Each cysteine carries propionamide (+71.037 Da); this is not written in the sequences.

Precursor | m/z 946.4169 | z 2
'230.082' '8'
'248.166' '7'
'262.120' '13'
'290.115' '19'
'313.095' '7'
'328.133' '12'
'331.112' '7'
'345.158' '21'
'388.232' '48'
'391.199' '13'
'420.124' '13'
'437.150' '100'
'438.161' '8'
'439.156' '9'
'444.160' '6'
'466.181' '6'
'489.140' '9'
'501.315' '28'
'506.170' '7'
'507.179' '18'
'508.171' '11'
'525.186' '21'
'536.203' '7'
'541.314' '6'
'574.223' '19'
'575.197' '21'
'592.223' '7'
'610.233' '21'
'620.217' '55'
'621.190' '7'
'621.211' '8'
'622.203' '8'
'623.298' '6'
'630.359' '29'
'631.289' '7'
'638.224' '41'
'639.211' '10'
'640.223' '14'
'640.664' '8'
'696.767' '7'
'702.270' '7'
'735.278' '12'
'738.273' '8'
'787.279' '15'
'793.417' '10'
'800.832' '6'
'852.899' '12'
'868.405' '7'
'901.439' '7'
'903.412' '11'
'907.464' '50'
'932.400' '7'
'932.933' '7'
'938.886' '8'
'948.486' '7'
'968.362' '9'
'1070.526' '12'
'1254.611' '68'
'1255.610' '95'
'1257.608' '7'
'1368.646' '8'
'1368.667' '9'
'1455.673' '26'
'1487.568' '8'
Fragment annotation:
437.150 → b3
1255.610 → y10 M+1
1254.611 → y10
620.217 → b5-18
907.464 → y7
388.232 → y3
638.224 → b5
630.359 → y5
501.315 → y4
1455.673 → y12
610.233 → a5
420.124 → b3-17
1070.526 → y8
735.278 → b6
793.417 → y6
1487.568 → b12-17
1368.646 → y11
506.170 → b4-18
Peptide: (fo)-NYMSNPSYNYEIVNR
Confidence: 85%
Modifications: formylation on the N-terminus
Monoisotopic mass: 1890.8207 Da
Matched intensity: 58%
Protein match: Cytoplasmic dynein 1 heavy chain 1 (DYNC1H1, Q14204)
Location: 3370-3384
Neutral mass: 1890.819 Da
Order not fixed by the main ion series: N1-M3, V13-R15

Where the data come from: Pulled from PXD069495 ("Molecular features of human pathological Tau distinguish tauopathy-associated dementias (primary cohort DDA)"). Sample species: Homo sapiens. Recorded for this sample: material: cerebral cortex; clinical group: chronic traumatic encephalopathy; extract: sarkosyl-insoluble fraction. The sample was digested using trypsin. The mass spectrometer was timsTOF Pro.